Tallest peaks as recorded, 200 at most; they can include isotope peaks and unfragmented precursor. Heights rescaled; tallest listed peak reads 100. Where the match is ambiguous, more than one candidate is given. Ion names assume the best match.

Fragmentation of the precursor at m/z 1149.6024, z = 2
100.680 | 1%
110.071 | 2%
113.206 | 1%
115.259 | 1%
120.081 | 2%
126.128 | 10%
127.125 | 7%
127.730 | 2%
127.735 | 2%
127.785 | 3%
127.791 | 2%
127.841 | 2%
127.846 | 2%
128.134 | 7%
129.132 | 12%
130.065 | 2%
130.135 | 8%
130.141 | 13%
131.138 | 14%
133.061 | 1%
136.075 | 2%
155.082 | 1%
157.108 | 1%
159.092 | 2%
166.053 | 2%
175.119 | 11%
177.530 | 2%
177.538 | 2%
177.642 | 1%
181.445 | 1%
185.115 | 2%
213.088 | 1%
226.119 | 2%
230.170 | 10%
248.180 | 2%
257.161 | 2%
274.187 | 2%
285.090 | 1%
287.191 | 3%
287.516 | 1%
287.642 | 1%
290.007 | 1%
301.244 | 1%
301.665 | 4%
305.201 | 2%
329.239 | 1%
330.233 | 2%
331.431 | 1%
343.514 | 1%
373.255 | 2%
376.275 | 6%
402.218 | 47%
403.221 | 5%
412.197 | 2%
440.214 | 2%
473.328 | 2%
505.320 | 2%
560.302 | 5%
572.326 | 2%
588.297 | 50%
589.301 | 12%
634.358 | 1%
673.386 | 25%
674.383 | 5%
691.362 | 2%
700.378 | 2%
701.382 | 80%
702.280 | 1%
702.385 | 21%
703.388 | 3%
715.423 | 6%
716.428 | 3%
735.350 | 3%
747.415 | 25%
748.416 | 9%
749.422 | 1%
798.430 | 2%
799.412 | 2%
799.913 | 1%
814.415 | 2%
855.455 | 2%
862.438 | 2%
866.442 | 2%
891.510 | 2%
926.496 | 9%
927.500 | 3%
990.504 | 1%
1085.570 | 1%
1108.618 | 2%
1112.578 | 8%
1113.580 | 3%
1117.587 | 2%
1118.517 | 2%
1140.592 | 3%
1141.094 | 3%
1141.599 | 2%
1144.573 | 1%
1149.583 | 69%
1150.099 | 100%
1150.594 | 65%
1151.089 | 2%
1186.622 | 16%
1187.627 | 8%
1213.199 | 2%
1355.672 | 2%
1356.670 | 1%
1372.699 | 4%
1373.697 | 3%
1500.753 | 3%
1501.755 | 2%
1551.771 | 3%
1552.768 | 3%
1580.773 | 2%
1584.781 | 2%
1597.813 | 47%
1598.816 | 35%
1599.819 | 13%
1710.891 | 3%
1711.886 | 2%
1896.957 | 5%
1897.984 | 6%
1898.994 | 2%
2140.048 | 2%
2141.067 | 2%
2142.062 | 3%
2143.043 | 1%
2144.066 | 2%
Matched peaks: y1 at 175.12 | y2 at 274.19 | y3 at 373.26 | y6 at 747.42 | y7 at 862.44 | y8 at 990.50 | y10 at 1186.62 | y11 at 1372.70 | y13 at 1500.75 | y14 at 1597.81 | y14 2+ at 799.41 | y15 at 1710.89 | y16 at 1896.96 | b1 at 287.19 | b2 at 402.22 | b3 at 588.30 | b4 at 701.38 | b5 at 798.43 | b6 at 855.46 | b7 at 926.50 | b8 at 1112.58 | b12 at 1551.77 | y1-H2O at 157.11 | y2-NH3 at 257.16 | y11-NH3 at 1355.67 | y14-NH3 at 1580.77 | a3 at 560.30 | a4 at 673.39 | parent-H2O 2+ at 1140.59 | PG internal at 155.08 | PGA internal at 226.12 | PGAW internal at 412.20 | PVQD internal at 440.21 | Imm-W at 159.09 | whole tag at 230.17 | reporter ion at 126.13 | reporter ion at 127.13 | reporter ion at 128.13 | reporter ion at 129.13 | reporter ion at 130.14 | reporter ion at 130.14 | reporter ion at 131.14 | b2 M+1 at 403.22 | b3 M+1 at 589.30 | a4 M+1 at 674.38 | b4 M+1 at 702.39 | b4 M+2 at 703.39 | y6 M+1 at 748.42 | y6 M+2 at 749.42 | y14 2+ M+1 at 799.91 | b7 M+1 at 927.50 | b8 M+1 at 1113.58 | parent-H2O 2+ M+1 at 1141.09 | parent-H2O 2+ M+2 at 1141.60 | y10 M+1 at 1187.63 | y11-NH3 M+1 at 1356.67 | y11 M+1 at 1373.70 | y13 M+1 at 1501.76 | b12 M+1 at 1552.77 | y14 M+1 at 1598.82 | y14 M+2 at 1599.82 | y15 M+1 at 1711.89
Best hit: [+229.1629]-GDWIPGAWPVQDGW[+31.9898]VVVR
Estimated probability: 0.85
Other contenders: something unlisted (confidence 0.15)
Formula: C105[13C]4H157N26[15N]O28; Calculated mass: 2297.1796 Da; Explained intensity: 62%; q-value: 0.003; Source protein: Periplasmic chaperone PpiD (DQK91_00200, A0A6P1ZM27); Protein positions: 559-576; Stretches of unproven order: P9-V10, G13-V15

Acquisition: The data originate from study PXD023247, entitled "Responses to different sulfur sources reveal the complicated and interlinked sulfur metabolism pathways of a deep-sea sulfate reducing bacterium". Origin (species): Oceanidesulfovibrio marinus. Digestion of the proteins employed trypsin. Which instrument and fragmentation? Q Exactive Plus and HCD.